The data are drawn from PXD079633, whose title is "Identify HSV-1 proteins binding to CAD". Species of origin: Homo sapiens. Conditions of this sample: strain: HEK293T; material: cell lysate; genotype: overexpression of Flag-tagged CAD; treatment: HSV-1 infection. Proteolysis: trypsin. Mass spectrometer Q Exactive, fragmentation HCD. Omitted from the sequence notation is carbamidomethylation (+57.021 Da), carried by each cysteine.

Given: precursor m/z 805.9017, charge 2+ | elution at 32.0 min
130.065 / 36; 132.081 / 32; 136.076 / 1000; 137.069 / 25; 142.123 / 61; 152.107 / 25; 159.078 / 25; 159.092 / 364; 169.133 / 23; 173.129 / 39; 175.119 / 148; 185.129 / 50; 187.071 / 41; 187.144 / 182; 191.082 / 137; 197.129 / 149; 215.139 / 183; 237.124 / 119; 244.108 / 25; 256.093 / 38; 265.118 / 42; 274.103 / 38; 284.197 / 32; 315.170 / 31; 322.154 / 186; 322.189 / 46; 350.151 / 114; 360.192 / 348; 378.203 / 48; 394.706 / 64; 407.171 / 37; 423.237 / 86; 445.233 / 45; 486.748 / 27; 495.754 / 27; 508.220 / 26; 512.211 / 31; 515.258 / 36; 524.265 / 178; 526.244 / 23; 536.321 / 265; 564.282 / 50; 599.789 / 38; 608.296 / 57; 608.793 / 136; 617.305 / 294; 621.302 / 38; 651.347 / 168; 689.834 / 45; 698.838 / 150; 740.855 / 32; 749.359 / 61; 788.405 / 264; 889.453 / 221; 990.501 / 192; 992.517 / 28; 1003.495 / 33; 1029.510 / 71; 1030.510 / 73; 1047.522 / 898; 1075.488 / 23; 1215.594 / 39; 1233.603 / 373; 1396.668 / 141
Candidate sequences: {"LTYWGTTHDLTFR": "confident"}
Modified residues: none | Theoretical neutral mass: 1609.7889 Da | Matched intensity: 90% | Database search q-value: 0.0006 | Measured neutral mass: 1609.789 Da | Termini: one end was not made by the enzyme
Fragment assignments: {"imm. Y": 136.076, "y9+": 1047.522, "y10+": 1233.603, "imm. W": 159.092, "b3-H2O+": 360.192, "y10++": 617.305, "y4+": 536.321, "y6+": 788.405, "y7+": 889.453, "y8+": 990.501, "internal YW-CO": 322.154, "b2+": 215.139, "a2+": 187.144, "y9++": 524.265, "y5+": 651.347, "y11++": 698.838, "b2-H2O+": 197.129, "y1+": 175.119, "y11+": 1396.668, "y10-NH3++": 608.793, "internal TY-CO": 237.124, "internal YW": 350.151, "y3+": 423.237, "y9-H2O+ isotope": 1030.510, "y9-H2O+": 1029.510, "y6++": 394.706, "y12++": 749.359, "y10-H2O++": 608.296, "b4+": 564.282, "b3+": 378.203, "y2+": 322.189, "y7++": 445.233, "y11-H2O++": 689.834, "internal TY": 265.118, "y10-H2O+": 1215.594, "b5+": 621.302, "internal YWG": 407.171, "y9-H2O++": 515.258, "y12-NH3++": 740.855, "y8-H2O++": 486.748, "y8++": 495.754, "internal TYWG": 508.220, "internal GT": 159.078, "internal WG": 244.108, "b9+": 1075.488}